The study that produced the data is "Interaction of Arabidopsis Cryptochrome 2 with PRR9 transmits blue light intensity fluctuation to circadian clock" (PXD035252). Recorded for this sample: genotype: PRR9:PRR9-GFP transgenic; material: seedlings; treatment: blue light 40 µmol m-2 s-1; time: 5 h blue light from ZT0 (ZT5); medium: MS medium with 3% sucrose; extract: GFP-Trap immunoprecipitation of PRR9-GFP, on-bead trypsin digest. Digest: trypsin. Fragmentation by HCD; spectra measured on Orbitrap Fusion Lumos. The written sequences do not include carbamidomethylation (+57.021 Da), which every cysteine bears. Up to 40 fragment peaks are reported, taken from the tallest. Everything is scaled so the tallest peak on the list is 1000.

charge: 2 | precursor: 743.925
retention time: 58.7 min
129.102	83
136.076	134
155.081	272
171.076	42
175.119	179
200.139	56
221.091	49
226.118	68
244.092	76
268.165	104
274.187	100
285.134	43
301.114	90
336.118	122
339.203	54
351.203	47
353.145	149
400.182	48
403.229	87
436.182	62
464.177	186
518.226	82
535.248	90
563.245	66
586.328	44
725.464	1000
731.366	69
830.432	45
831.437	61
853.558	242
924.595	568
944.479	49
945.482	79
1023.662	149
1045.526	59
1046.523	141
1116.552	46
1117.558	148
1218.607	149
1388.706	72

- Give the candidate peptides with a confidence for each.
  YGDQVAKPGAIIVR
ID confidence: 99%
Runners-up: nothing close

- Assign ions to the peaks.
  y7 (725.46) | y9 (924.60) | int. PG (155.08) | y8 (853.56) | b4 (464.18) | y1 (175.12) | y10 (1023.66) | Y immonium (136.08) | b3 (336.12) | y2 (274.19) | int. GDQ (301.11) | a5 (535.25) | int. DQ (244.09) | int. PGA (226.12) | b5 (563.25) | a4 (436.18) | int. AK (200.14) | int. PGAI (339.20) | b2 (221.09) | int. GDQV (400.18)

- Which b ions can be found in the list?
  b2, b3, b4 and b5.

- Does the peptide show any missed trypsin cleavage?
  None.

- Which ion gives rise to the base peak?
  Peak at m/z 725.464, assigned y7: the last 7 residues (PGAIIVR), charge 1+.

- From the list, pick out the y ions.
  y1, y2, y7, y8, y9 and y10.